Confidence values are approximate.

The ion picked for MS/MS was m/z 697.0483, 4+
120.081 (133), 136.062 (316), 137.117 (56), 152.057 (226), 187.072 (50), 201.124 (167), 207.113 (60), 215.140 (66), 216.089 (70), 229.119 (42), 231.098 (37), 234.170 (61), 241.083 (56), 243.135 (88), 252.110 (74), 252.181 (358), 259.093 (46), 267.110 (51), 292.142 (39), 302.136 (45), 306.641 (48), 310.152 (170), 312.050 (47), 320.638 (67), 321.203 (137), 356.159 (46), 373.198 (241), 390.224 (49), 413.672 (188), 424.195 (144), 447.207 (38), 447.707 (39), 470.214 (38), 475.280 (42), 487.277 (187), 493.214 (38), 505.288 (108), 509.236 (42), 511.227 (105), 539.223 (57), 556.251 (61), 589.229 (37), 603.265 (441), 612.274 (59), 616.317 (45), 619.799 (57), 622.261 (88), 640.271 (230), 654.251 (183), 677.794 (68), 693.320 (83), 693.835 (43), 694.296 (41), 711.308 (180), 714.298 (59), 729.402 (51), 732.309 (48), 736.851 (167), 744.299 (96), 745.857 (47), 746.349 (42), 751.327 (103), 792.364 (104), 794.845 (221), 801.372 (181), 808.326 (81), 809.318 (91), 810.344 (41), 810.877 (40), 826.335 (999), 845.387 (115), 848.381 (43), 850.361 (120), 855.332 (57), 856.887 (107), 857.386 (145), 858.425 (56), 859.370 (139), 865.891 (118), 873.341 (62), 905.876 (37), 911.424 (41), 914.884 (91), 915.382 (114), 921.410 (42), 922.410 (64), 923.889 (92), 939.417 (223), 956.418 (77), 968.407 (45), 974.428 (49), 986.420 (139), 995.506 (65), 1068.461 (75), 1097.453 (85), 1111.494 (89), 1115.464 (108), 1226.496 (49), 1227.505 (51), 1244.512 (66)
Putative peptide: TAHNSEADLEESFNEHELEPSS(ph)PK(+8)
Estimated probability: 95%
Chemical formula: C107[13C]6H170N29[15N]2O49P; Theoretical neutral mass: 2784.1643 Da; Intensity explained: 62%; Backbone bonds with an ion: 17 of 23; Taxon: Homo sapiens; Order taken from the database: T1-H3, N14-E15, P20-S22, P23-K24
Annotated peaks: imm. F 120.081 | y1-H2O 137.117 | internal-AD 187.072 | internal-DL-CO 201.124 | internal-LE-CO 215.140 | internal-DL 229.119 | internal-EE-CO 231.098 | y2-H2O 234.170 | internal-EE-H2O 241.083 | internal-LE 243.135 | internal-HN 252.110 | y2 252.181 | internal-EE 259.093 | internal-EH 267.110 | b3-H2O 292.142 | y5 2+ 302.136 | b3 310.152 | b6 2+ 320.638 | y3-H3PO4 321.203 | b7 2+ 356.159 | b8 2+ 413.672 | b4 424.195 | b9 2+ 470.214 | b5-H2O 493.214 | y5-H3PO4 505.288 | internal-EHEL 509.236 | b5 511.227 | y9 2+ 556.251 | y5 603.265 | a6 612.274 | b6-H2O 622.261 | b6 640.271 | y11 2+ 677.794 | b7 711.308 | y6-H2O 714.298 | y6 732.309 | y13-H3PO4 2+ 745.857 | y13-H3PO4 2+ iso1 746.349 | y12 2+ 751.327 | y13 2+ 794.845 | b8-H2O 808.326 | b8 826.335 | y7 845.387 | y14-H2O 2+ 850.361 | y14 2+ 859.370 | a9 911.424 | y15-H2O 2+ 914.884 | y15-NH3 2+ 915.382 | b9-H2O 921.410 | y15 2+ 923.889 | b9 939.417 | y8-H2O 956.418 | y8 974.428 | b10 1068.461 | y9 1111.494

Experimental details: Organism: Homo sapiens. Instrument used: Orbitrap Fusion.